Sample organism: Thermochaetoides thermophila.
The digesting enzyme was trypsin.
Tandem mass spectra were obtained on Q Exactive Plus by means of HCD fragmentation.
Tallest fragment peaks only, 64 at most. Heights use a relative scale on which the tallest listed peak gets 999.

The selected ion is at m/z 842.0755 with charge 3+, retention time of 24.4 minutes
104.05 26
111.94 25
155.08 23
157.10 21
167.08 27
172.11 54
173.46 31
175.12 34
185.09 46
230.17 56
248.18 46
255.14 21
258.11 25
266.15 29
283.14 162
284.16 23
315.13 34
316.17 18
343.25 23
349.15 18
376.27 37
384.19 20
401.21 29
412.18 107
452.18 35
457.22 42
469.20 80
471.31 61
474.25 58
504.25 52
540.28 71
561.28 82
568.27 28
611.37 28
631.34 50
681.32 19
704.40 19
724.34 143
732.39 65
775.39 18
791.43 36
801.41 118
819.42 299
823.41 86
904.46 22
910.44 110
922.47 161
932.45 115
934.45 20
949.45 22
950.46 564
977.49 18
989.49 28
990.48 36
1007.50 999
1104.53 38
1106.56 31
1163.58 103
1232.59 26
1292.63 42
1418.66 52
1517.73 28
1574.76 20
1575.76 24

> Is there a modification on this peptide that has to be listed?
Modified: yes (a TMT 6/10/11-plex tag on the N-terminus and carbamidomethylation on C4).

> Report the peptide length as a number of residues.
22 residues long.

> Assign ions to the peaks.
Imm-M = 104.05, int. PG = 155.08, int. GV = 157.10, int. PS-H2O = 167.08, y1 = 175.12, int. PS = 185.09, whole tag = 230.17, int. QE = 258.11, int. VPS-H2O = 266.15, int. PGQ = 283.14, int. VPS = 284.16, int. GQE = 315.13, int. PGQE = 412.18, y4-NH3 = 457.22, int. PGQEG = 469.20, b3 = 471.31, y4 = 474.25, y9++ = 504.25, y5 = 561.28, int. PGQEGV = 568.27, b4 = 631.34, a5 = 704.40, y6 = 724.34, b5 = 732.39, a6 = 791.43, b6-H2O = 801.41, b6 = 819.42, y7 = 823.41, y8 = 910.44, a7 = 922.47, b7-H2O = 932.45, b7 = 950.46, y9-H2O = 989.49, y9-NH3 = 990.48, y9 = 1007.50, b9 = 1104.53, y10 = 1106.56, y11 = 1163.58, b10 = 1232.59, y12 = 1292.63, b12 = 1418.66, b13 = 1517.73, y15 = 1574.76, y15 M+1 = 1575.76

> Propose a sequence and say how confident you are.
* (tmt)-AGIC(cam)TSMPGQEGVPSVYSPMAR, confident

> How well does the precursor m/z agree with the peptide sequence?
Theoretical m/z 842.0780; mass error -3.0 ppm.

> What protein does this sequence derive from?
amidase (CTHT_0059210, G0SD75, Chaetomium thermophilum), residues 239 to 260.